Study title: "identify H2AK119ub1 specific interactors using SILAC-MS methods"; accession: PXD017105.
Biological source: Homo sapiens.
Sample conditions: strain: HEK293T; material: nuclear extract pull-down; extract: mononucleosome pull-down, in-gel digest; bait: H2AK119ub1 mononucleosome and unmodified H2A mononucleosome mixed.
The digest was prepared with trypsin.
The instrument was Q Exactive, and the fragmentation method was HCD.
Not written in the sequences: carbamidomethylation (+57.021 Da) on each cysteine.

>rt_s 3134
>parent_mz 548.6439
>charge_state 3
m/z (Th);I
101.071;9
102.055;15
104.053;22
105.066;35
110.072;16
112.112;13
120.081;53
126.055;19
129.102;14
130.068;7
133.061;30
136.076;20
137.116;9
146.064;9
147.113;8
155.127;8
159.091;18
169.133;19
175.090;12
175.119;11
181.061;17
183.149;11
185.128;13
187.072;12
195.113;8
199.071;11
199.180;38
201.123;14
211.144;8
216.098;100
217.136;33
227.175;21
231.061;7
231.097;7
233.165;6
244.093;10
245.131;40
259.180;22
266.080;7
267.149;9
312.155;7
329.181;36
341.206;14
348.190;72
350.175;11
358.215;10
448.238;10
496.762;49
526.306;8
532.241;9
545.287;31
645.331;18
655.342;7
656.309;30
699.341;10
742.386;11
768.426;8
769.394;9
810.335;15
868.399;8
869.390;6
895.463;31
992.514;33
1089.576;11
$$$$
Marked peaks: Imm-Q 101.071, Imm-H 110.072, Imm-Y 136.076, y1 185.128, b2-NH3 199.071, b2 216.098, b3-NH3 312.155, b3 329.181, y2 348.190, y5 2+ 350.175, y7 2+ 448.238, y8 2+ 496.762, y9 2+ 545.287, internal PPVHVD 645.331, y5 699.341, y7 895.463, y8 992.514, y9 1089.576
Top candidate: SQLILPPPVHVDYR(+10)
Reliability: 0.99
Runners-up: -
Precursor mass error: +1.7 ppm
Taxon: Homo sapiens
Precursor neutral mass: 1642.910 Da
Order not fixed by the main ion series: S1-Q2, P8-V9, H10-D12